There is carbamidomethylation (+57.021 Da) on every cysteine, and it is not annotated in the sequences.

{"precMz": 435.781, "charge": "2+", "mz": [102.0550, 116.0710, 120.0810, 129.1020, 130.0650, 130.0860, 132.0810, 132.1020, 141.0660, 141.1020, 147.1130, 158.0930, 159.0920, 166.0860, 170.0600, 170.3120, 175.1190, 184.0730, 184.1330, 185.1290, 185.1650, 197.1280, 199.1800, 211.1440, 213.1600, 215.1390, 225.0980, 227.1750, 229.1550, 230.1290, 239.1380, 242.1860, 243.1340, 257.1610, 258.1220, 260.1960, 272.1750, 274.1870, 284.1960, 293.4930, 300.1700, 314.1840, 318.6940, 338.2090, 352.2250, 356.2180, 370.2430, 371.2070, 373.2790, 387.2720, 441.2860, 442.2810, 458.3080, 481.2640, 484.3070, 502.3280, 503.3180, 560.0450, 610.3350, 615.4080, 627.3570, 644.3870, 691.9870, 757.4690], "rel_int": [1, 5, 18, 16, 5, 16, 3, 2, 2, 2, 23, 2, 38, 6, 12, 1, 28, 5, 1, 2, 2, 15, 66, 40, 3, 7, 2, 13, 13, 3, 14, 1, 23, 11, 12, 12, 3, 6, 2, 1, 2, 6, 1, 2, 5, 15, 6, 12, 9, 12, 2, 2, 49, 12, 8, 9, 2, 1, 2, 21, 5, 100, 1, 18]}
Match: ILWALVR, high, 99%
Modifications: none
Chemical formula: C43H71N11O8
Calculated monoisotopic mass: 869.5487 Da
Intensity explained: 55%
Cleavages seen: 6 of 6
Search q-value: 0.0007
Protein match: Polarity defective-5 (pod-5, Q1K7Q6)
Neutral mass: 869.547 Da
Order not fixed by the main ion series: none
Assigned peaks: y1-NH3 (158.0930), immonium W (159.0920), y1 (175.1190), int. AL (185.1290), int. LV-CO (185.1650), a2 (199.1800), int. LV (213.1600), b2 (227.1750), int. WA-CO (230.1290), y2-NH3 (257.1610), int. WA (258.1220), int. LW-CO (272.1750), y2 (274.1870), int. ALV (284.1960), int. LW (300.1700), y5-NH3++ (314.1840), y3-NH3 (370.2430), int. LWA (371.2070), y3 (387.2720), y4-NH3 (441.2860), y4 (458.3080), y5-NH3 (627.3570), y5 (644.3870), y6 (757.4690)

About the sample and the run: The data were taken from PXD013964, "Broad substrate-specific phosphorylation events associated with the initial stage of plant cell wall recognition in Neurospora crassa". Taxon: Neurospora crassa. Experimental condition: strain: FGSC 2489; genotype: wild type; medium: Vogel's salts, pre-grown on 2% sucrose; treatment: glucomannodextrins; dose: 2 mM; time: 2 minute. The sample was digested using trypsin. Measurements were performed with Q Exactive as the instrument.